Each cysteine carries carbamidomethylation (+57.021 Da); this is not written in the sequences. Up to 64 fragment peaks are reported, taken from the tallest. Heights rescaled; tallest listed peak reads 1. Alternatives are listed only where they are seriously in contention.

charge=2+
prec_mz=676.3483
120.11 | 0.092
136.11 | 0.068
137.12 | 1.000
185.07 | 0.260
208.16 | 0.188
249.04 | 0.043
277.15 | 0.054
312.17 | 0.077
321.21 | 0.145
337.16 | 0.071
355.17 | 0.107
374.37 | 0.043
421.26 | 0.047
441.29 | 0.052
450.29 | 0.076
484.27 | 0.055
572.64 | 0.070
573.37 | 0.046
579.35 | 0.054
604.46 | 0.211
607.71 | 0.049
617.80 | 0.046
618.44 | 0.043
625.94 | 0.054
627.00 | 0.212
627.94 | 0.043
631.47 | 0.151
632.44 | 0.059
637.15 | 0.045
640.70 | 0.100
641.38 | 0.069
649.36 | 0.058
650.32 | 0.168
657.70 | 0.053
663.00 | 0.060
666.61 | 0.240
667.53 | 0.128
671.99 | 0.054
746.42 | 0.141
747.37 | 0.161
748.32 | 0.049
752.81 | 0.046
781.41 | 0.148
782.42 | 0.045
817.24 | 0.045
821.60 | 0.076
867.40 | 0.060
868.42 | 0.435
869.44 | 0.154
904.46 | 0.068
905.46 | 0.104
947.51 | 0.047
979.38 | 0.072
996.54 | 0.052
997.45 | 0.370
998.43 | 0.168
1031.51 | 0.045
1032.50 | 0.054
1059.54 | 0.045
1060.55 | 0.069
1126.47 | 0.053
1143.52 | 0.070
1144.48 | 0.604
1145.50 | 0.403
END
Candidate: AK[Label:13C(6)15N(2)]FESMAEEK[Label:13C(6)15N(2)]R[Label:13C(6)15N(4)] [0.99]
Modified residues: a heavy SILAC label on K2, a heavy SILAC label on K10 and a heavy SILAC label on R11
Elemental formula: C38[13C]18H92N8[15N]8O19S
Monoisotopic mass: 1350.6812 Da
Precursor mass error: +0.6 ppm
From protein: Hematopoietic lineage cell-specific protein (HCLS1, P14317)
Position in protein: 240-250
Species: Homo sapiens
Observed mass: 1350.682 Da
Peak labels: 185.07 is y1 | 321.21 is y2 | 450.29 is y3 | 579.35 is y4 | 650.32 is y5 | 781.41 is y6 | 868.42 is y7 | 997.45 is y8 | 1144.48 is y9 | 640.70 is y10++ | 208.16 is b2 | 355.17 is b3 | 484.27 is b4 | 1031.51 is b9 | 979.38 is y8-H2O | 1126.47 is y9-H2O | 337.16 is b3-H2O | 120.11 is immonium F | 782.42 is y6 M+1 | 869.44 is y7 M+1 | 998.43 is y8 M+1 | 1145.50 is y9 M+1

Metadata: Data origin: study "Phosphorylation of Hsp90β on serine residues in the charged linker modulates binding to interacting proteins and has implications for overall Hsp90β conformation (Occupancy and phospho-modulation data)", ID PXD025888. Sample from Homo sapiens. Instrument used: Orbitrap Fusion. Fragment masses are of low resolution, good to about 0.5 m/z.